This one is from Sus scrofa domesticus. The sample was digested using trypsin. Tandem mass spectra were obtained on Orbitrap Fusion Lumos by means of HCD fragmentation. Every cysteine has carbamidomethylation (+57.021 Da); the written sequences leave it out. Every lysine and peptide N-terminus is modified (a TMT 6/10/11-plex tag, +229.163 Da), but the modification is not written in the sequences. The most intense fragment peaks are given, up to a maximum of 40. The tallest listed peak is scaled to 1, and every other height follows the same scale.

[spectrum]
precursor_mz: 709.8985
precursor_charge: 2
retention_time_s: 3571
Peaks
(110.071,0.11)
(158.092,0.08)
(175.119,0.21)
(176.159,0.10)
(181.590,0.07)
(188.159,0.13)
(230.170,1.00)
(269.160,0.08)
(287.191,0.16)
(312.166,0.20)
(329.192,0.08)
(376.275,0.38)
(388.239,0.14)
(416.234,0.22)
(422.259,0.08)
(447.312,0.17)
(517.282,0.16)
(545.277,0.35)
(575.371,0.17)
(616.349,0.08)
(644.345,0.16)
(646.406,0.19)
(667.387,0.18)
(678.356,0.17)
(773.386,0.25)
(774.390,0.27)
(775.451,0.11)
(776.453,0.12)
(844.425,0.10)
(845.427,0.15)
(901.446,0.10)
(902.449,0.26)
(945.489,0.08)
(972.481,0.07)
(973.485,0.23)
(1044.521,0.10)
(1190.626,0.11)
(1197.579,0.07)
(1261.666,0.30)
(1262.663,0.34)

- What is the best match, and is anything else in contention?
  GEEVEAGAAK - 99%

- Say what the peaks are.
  {"230.170": "whole tag", "287.191": "b1", "376.275": "y1", "388.239": "a2", "416.234": "b2", "447.312": "y2", "517.282": "a3", "545.277": "b3", "575.371": "y4", "616.349": "a4", "644.345": "b4", "646.406": "y5", "773.386": "b5", "775.451": "y6", "844.425": "b6", "901.446": "b7", "972.481": "b8"}

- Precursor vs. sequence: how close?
  Using the theoretical m/z of 709.8982, one obtains an error of +0.4 ppm.

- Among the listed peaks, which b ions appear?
  b1, b2, b3, b4, b5, b6, b7 and b8.

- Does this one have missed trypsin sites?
  None were missed.

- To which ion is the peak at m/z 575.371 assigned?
  The peak at m/z 575.371 is the ion y4, which here means the last 4 residues (GAAK), charge 1+.